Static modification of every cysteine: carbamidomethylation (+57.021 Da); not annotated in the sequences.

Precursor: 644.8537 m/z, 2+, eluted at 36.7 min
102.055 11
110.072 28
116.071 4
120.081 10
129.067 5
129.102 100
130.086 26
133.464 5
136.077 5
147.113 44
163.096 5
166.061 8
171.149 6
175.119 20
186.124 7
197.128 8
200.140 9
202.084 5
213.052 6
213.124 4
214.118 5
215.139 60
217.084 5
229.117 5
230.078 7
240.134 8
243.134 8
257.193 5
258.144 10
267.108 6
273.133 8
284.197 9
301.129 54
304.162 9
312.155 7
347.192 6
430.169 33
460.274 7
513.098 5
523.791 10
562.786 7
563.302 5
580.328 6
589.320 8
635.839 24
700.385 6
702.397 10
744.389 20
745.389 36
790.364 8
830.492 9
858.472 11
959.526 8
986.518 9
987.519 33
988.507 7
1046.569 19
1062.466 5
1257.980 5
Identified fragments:
  147.113 y1 +K
  347.192 y3 +AE
  460.274 y4 +L
  589.320 y5 +E
  702.397 y6 +L
  830.492 y7 +K
  959.526 y8 +E
  1046.569 y9 +S
  523.791 y9(2+)
  580.328 y10(2+) +L
  243.134 b2 +EL
  700.385 b6
  129.102 y1-H2O
  130.086 y1-NH3
  258.144 y2-H2O
  312.155 b3-H2O
  562.786 b10-H2O(2+)
  102.055 a1
  215.139 a2
  635.839 precursor-H2O(2+)
Proposed peptides: {"ELSEKLELAEK": 0.99}
Modified residues: none; Precursor error: +0.5 ppm; Bond coverage: 9 of 10; Protein match: Optineurin (OPTN, Q96CV9); Position in protein: 425-435; Species: Homo sapiens; Stretches of unproven order: A9-E10

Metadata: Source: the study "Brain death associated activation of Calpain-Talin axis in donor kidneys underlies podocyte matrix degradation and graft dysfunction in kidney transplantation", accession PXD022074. The specimen is from Homo sapiens. Conditions of this sample: run type: fraction series; material: kidney cortex biopsy, pooled; fraction: gel slice 10. Enzyme: trypsin. Mass spectrometer used: Q Exactive HF.